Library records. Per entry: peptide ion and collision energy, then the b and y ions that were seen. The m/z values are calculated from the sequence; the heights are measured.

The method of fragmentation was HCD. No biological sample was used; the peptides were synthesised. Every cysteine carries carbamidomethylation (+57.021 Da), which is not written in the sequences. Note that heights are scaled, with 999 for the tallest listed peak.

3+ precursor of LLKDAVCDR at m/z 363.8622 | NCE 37
[
175.1190 / 999 [y1]
225.5919 / 14 [y3++]
227.1754 / 43 [b2]
275.1261 / 36 [y4++]
290.1459 / 260 [y2]
355.2704 / 14 [b3]
432.2056 / 19 [y7++]
450.1765 / 938 [y3]
470.2973 / 72 [b4]
541.3344 / 85 [b5]
549.2449 / 176 [y4]
620.2820 / 517 [y5]
735.3090 / 743 [y6]
863.4040 / 34 [y7]
]

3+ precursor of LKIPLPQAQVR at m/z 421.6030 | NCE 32
[
175.1190 / 307 [y1]
242.1863 / 229 [b2]
274.1874 / 75 [y2]
331.7336 / 31 [b6++]
349.7008 / 661 [y6++]
355.2704 / 207 [b3]
402.2459 / 238 [y3]
452.3231 / 408 [b4]
473.2831 / 999 [y4]
565.4072 / 257 [b5]
601.3416 / 599 [y5]
698.3944 / 883 [y6]
908.5312 / 61 [y8]
]

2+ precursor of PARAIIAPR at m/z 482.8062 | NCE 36
[
169.0972 / 277 [b2]
175.1190 / 999 [y1]
272.1717 / 309 [y2]
311.7054 / 56 [b6++]
325.1983 / 289 [b3]
343.2088 / 226 [y3]
398.7612 / 85 [y7++]
434.2798 / 146 [y8++]
456.2929 / 334 [y4]
509.3195 / 332 [b5]
569.3770 / 295 [y5]
622.4035 / 394 [b6]
640.4141 / 784 [y6]
693.4406 / 919 [b7]
]

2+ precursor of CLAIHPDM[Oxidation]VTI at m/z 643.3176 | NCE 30
[
132.1019 / 288 [y1]
233.1496 / 999 [y2]
274.1220 / 523 [b2]
345.1591 / 495 [b3]
404.1945 / 122 [b7++]
458.2432 / 130 [b4]
477.7122 / 994 [b8++]
527.2465 / 201 [b9++]
577.7703 / 417 [b10++]
594.2803 / 18 [y5]
595.3021 / 533 [b5]
691.3331 / 145 [y6]
807.3818 / 122 [b7]
828.3920 / 94 [y7]
941.4761 / 74 [y8]
954.4172 / 595 [b8]
1012.5132 / 280 [y9]
1053.4856 / 700 [b9]
1154.5333 / 157 [b10]
]